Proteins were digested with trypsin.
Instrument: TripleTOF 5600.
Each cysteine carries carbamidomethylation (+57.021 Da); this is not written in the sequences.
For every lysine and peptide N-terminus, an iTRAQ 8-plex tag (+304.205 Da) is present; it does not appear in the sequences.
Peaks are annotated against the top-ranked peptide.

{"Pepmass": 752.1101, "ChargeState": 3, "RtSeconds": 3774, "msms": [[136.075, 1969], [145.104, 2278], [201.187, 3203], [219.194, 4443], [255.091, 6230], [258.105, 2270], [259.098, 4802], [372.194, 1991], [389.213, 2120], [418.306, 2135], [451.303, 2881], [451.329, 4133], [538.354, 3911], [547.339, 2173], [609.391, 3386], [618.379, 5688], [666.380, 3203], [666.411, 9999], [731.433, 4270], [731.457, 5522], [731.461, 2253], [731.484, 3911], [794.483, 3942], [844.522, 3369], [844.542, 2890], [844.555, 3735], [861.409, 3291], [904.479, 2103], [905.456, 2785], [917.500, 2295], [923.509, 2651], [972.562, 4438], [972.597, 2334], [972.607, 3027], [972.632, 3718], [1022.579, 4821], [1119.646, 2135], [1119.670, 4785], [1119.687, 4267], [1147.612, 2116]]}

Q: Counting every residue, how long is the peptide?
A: The peptide has 15 residues.

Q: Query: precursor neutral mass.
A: 2253.308 Da, the result of (m/z minus 1.00728) times 3.

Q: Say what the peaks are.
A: 538.354 [y2 +SK], 609.391 [y3 +A], 666.411 [y4 +G], 794.483 [y5 +Q], 923.509 [y6 +E], 1022.579 [y7 +V], 547.339 [b2 +IE], 618.379 [b3 +A], 731.461 [b4 +L], 844.542 [b5 +I], 972.607 [b6 +Q], 1119.670 [b7 +F]

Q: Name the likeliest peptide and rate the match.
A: {"IEALIQFIVEQGASK": "99%"}

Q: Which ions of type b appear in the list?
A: b2, b3, b4, b5, b6 and b7.

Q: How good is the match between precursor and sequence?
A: We calculate m/z 752.1137, so the error is -4.8 ppm.

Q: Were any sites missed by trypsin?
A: No, none.